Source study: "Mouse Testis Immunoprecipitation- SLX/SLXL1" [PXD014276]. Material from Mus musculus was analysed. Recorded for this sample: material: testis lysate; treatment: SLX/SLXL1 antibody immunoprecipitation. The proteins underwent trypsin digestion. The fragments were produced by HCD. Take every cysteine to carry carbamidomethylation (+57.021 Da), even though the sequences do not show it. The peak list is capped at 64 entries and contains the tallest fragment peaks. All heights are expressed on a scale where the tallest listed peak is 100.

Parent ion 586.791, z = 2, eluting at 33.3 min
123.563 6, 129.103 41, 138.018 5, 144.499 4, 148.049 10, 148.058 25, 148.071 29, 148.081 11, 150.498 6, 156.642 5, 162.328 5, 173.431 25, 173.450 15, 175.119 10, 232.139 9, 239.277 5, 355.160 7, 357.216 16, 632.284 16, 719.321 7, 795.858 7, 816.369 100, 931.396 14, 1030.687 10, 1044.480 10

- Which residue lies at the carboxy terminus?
  The residue is arginine (R).

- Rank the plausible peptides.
  #1 KLDPSPEACR, 99%

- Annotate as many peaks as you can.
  {"y1": 175.119, "y5": 632.284, "y6": 719.321, "y7": 816.369, "y8": 931.396, "y9": 1044.480, "b3": 357.216}

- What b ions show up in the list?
  b3.

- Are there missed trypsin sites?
  Missed cleavages: 1; C-terminal to K1.

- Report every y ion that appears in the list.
  y1, y5, y6, y7, y8 and y9.